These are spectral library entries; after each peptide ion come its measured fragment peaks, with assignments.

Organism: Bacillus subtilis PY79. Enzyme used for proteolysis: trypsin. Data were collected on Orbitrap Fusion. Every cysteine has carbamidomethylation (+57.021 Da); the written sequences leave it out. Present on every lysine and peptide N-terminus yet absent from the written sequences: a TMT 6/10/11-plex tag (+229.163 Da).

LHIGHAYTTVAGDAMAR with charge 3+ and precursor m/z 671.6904
759.4853=999 = a5
787.4805=619 = b5
259.2664=563
650.4208=499 = b4
480.3146=406 = b2
858.5148=355 = b6
110.0715=345 = imm(H)
448.2350=300 = y4
992.4845=254 = y10
1155.5480=248 = y11
593.3993=243 = b3
691.3211=228 = y7
230.1707=220 = cleaved tag
891.4371=197 = y9
343.2553=153 = b1
167.0932=143 = int GH-CO
790.3900=137 = y8
1226.5847=135 = y12
248.1814=127
1104.6180=121 = b8-H2O
830.5234=118 = a6
175.1193=108 = y1
620.2839=105 = y6
1187.6571=99
993.5875=87 = a7
1021.5807=80 = b7
315.2603=74 = a1
452.3194=67 = a2
565.4039=66 = a3
789.4481=65
860.4851=65
376.2769=63
1184.6809=57
743.4902=52
136.0760=48 = imm(Y)
1205.6660=45 = b9-H2O
1073.5963=42
741.4719=40
229.1301=40 = y2-NH3
195.0881=39 = int GH
244.0934=36 = int AGD
1016.5736=34
948.4595=33
1161.6405=32
531.2433=30
959.5511=30
209.1038=29 = int HA
840.5077=29 = b6-H2O
1137.5392=28 = y11-H2O
176.1600=27
360.1710=26 = y3-NH3
270.1206=25
338.1831=24
814.5261=24
207.1133=23
675.4049=23
315.1778=23
785.4624=22
832.4885=21
315.1307=21 = int AGDA
610.4254=21
181.1088=21 = int HA-CO
446.1717=20
563.2618=19 = y5
203.0853=19 = int AM
370.1737=19
604.3688=18
178.2360=18
173.1289=18 = int TV-CO
384.1639=18
1086.6052=18
246.1565=17 = y2
308.1727=17 = int HIG
847.4122=17
240.6608=16 = b2²⁺
252.1094=16
188.1600=16
602.3702=15
546.2358=15 = y5-NH3
950.5897=14
294.1208=14
185.0926=14
1111.5255=14
353.1466=14
251.1511=14 = int HI
280.1777=14
1385.7693=14
348.1558=14
201.1238=13 = int TV
226.6635=13
974.4780=13 = y10-H2O
431.2089=13 = y4-NH3
159.1335=13
497.2362=13
379.7454=13
561.8173=13 = b8²⁺
272.1725=12
931.5585=12
1420.6726=12 = y14
377.1983=12 = y3
Probability correct: 99%